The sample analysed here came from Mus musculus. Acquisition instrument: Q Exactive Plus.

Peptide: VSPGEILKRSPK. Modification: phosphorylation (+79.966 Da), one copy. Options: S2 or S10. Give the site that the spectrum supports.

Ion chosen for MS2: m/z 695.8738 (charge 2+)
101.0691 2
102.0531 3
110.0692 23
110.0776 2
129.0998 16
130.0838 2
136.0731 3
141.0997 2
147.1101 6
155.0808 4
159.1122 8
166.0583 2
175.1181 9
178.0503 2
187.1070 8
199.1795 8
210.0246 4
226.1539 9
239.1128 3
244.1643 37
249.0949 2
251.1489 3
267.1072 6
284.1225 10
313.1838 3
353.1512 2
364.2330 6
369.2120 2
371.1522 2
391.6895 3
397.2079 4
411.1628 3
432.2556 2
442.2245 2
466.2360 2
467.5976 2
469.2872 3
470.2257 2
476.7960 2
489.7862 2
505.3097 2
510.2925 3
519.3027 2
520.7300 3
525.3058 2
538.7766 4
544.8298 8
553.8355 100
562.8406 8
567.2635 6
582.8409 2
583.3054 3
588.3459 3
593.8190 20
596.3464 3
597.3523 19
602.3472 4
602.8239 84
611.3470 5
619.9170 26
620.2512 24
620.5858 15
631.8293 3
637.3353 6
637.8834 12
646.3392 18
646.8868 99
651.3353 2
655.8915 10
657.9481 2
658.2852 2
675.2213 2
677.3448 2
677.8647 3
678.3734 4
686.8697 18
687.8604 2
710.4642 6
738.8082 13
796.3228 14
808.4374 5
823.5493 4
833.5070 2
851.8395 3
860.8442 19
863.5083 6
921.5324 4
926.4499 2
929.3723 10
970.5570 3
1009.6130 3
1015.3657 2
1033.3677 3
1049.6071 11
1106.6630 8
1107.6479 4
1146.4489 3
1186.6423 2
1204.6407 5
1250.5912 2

Answer: S10 (VSPGEILKRS(+79.97)PK). For b2 at 187.1070, y4 at 567.2635 and y10 2+ at 602.8239, S10 gives a match and placement on S2 gives none.

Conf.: 0.99
Peak annotations: 102.0531: Imm-E, 129.0998: y1-H2O, 130.0838: y1-NH3, 147.1101: y1, 155.0808: int PG, 159.1122: a2, 187.1070: b2, 226.1539: y2-H2O, 244.1643: y2, 284.1225: int PGE, 313.1838: y3-H3PO4, 371.1522: int SPGE, 397.2079: int PGEI, 411.1628: y3, 442.2245: a5, 469.2872: y4-H3PO4, 470.2257: b5, 476.7960: y8-H3PO4 2+, 505.3097: y9-H3PO4 2+, 510.2925: int PGEIL, 525.3058: b10-H3PO4 2+, 553.8355: y10-H3PO4 2+, 567.2635: y4, 583.3054: b6, 593.8190: y10-H2O 2+, 597.3523: y11-H3PO4 2+, 602.8239: y10 2+, 637.3353: y11-H2O 2+, 646.3392: y11 2+, 646.8868: parent-H3PO4 2+, 677.3448: y5-H2O, 678.3734: b7-H2O, 686.8697: parent-H2O 2+, 710.4642: y6-H3PO4, 808.4374: y6, 823.5493: y7-H3PO4, 921.5324: y7, 1009.6130: y9-H3PO4, 1049.6071: b10-H3PO4, 1106.6630: y10-H3PO4, 1107.6479: y10-H3PO4 isotope, 1204.6407: y10